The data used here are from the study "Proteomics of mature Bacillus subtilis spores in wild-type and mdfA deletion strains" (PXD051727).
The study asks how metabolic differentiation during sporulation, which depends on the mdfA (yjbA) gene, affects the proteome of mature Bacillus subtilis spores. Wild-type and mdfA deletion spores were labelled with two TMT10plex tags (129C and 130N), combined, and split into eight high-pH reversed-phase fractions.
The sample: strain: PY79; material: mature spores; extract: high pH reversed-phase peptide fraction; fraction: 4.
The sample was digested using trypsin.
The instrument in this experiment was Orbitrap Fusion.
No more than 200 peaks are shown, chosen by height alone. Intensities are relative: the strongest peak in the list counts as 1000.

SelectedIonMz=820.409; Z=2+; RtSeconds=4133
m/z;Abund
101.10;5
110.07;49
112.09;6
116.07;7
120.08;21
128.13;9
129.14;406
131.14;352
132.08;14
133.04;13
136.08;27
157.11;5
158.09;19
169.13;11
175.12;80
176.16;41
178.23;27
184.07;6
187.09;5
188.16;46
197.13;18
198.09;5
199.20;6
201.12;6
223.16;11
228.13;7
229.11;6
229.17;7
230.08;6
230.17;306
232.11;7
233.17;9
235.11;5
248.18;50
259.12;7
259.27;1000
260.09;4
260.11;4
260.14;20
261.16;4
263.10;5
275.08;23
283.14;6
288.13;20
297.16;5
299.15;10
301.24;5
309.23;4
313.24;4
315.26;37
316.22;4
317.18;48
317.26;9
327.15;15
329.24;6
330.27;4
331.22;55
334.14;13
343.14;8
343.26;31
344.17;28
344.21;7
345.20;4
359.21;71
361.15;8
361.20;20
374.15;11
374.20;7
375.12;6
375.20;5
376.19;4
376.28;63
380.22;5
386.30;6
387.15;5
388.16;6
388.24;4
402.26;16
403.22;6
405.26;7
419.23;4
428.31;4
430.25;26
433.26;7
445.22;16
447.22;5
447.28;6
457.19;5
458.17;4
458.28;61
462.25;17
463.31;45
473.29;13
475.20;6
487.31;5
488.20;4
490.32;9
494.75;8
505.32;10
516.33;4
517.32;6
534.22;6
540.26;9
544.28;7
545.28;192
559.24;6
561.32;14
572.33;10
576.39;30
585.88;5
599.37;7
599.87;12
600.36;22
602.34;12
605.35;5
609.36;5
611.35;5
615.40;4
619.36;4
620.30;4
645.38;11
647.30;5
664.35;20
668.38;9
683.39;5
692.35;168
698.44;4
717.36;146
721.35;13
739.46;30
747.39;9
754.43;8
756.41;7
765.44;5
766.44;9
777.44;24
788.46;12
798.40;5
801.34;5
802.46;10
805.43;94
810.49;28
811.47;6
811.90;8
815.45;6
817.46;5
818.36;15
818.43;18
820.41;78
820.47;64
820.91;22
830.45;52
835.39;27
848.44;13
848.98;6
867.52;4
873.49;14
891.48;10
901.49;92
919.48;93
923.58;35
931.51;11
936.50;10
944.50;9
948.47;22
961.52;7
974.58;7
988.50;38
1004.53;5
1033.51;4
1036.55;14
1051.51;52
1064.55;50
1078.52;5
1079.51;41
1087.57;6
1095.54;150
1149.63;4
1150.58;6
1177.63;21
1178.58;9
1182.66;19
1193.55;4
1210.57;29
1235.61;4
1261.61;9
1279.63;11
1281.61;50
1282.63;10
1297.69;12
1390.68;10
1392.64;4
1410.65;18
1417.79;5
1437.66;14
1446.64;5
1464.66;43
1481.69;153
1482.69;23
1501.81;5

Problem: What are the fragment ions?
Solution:
y_1: 175.12
y_2: 361.20
y_3: 462.25
y_4: 561.32
y_5: 721.35
y_6: 835.39
y_7: 948.47
y_8: 1095.54
y_9: 1210.57
y_10: 1281.61
b_1: 359.21
b_2: 430.25
b_3: 545.28
b_4: 692.35
b_5: 805.43
b_6: 919.48
b_7: 1079.51
b_8: 1178.58
b_9: 1279.63
y_1-H2O: 157.11
y_1-NH3: 158.09
y_2-NH3: 344.17
y_3-NH3: 445.22
y_6-NH3: 818.36
y_8-NH3: 1078.52
y_9-NH3: 1193.55
b_9-H2O: 1261.61
a_1: 331.22
a_2: 402.26
a_4: 664.35
a_5: 777.44
a_6: 891.48
a_7: 1051.51
a_8: 1150.58
prec-NH3++: 811.90
prec++: 820.41
internal ADF: 334.14
internal C(cam)VT-H2O: 343.14
internal C(cam)VT: 361.15
internal NC(cam)V: 374.15
internal FIN: 375.20
internal DFI: 376.19
internal INC(cam): 388.16
internal ADFI: 447.22
internal NC(cam)VT: 475.20
R-NH3 immonium: 112.09
F immonium: 120.08
C(cam) immonium: 133.04
tag ion: 230.17
reporter: 128.13
reporter: 129.14
reporter: 131.14
prec++ M+1: 820.91

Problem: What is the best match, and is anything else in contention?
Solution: (tmt)-EADFINC(cam)VTWR (confidence 0.99)

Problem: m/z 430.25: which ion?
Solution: Identity of m/z 430.25: b_2 - the first 2 residues (EA), charge 1+.

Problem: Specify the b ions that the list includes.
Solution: b1, b2, b3, b4, b5, b6, b7, b8 and b9.

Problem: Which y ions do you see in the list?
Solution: y1, y2, y3, y4, y5, y6, y7, y8, y9 and y10.

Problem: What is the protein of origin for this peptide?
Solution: Single-stranded DNA-binding protein A (ssbA, P37455), residues 45 to 55.